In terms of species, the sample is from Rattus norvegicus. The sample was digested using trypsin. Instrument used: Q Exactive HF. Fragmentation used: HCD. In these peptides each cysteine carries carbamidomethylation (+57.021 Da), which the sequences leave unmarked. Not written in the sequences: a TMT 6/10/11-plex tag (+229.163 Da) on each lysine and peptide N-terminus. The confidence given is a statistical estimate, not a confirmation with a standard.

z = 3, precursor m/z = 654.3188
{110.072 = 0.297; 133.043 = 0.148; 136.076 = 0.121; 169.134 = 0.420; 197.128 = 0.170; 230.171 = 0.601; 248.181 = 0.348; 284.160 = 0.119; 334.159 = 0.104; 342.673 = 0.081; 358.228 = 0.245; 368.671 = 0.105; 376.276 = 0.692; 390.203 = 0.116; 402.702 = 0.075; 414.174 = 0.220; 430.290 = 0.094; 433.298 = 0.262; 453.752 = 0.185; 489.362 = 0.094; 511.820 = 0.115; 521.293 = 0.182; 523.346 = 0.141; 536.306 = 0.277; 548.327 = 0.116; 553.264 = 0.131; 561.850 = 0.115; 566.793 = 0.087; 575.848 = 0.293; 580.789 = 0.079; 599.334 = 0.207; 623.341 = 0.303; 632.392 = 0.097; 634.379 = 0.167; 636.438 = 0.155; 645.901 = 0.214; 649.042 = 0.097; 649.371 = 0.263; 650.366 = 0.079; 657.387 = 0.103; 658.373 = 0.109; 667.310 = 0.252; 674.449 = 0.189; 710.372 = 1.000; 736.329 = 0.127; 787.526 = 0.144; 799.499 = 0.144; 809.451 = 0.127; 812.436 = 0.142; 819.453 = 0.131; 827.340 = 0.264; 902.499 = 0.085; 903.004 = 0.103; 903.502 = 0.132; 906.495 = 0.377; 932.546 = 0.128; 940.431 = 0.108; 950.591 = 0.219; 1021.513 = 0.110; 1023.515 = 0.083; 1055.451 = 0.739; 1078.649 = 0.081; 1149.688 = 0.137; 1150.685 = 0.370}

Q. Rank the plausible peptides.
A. CYNCLDPVSSCK
Probability: 99%

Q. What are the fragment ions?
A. y4 710.372 | b6 1055.451 | y1 376.276 | tag ion 230.171 | y6 906.495 | y3 623.341 | y2 536.306 | b4 827.340 | b3 667.310 | y6++ 453.752 | C(cam) immonium 133.043 | b2 553.264 | Y immonium 136.076 | int. PVS 284.160 | b1 390.203 | y7 1021.513 | b5 940.431